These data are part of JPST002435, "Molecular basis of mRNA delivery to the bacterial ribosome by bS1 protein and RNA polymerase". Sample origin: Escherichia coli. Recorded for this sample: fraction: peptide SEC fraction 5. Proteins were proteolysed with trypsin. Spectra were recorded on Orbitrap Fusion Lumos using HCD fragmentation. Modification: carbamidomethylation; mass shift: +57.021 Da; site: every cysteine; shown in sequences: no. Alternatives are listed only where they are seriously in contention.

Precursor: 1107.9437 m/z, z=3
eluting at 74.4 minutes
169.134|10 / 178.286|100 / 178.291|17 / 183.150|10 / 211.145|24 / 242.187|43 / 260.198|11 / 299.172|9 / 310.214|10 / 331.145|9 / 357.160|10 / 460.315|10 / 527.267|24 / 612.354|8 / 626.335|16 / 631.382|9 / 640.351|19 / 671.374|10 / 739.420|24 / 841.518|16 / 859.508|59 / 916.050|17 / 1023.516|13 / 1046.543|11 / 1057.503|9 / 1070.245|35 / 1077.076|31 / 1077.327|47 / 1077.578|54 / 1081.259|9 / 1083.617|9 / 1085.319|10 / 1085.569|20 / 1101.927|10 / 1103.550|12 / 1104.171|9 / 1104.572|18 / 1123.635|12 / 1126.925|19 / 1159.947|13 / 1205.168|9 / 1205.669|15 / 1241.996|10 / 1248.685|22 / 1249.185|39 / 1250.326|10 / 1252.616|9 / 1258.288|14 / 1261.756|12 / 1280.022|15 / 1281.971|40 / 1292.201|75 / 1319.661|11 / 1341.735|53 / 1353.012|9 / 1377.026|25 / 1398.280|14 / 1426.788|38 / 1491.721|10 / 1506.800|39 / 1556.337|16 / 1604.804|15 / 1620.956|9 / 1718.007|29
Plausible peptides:
1. IPVCGLVSSYNATELPPGPDRLPLLMATVLK, highly likely, 90%
PTMs: only the fixed ones; Precursor error: +6.5 ppm; Backbone bonds with an ion: 15 of 30; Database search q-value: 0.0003; From protein: NADPH-dependent curcumin reductase (curA, P76113); Organism: Escherichia coli; Order taken from the database: N11-E14, P17-A27, T28-V29, L30-K31
Peak identities:
- y(2)+, 260.198
- y(4)+, 460.315
- y(15)+, 1620.956
- y(16)+, 1718.007
- y(16)++, 859.508
- y(17)++, 916.050
- y(21)++, 1123.635
- y(22)++, 1205.168
- y(23)++, 1248.685
- y(24)++, 1292.201
- y(25)++, 1341.735
- y(26)++, 1398.280
- y(27)++, 1426.788
- y(28)++, 1506.800
- y(29)++, 1556.337
- y(30)+++, 1070.245
- b(2)+, 211.145
- b(3)+, 310.214
- b(5)+, 527.267
- b(6)+, 640.351
- b(7)+, 739.420
- b(14)+, 1491.721
- b(15)+, 1604.804
- y(2)-H2O+, 242.187
- b(21)-H2O++, 1103.550
- a(2)+, 183.150
- a(6)+, 612.354
- prec-H2O+++, 1101.927
- internal CGL, 331.145
- internal PVC, 357.160
- internal PVCGLV, 626.335
- y(22)++ 13C, 1205.669
- y(23)++ 13C, 1249.185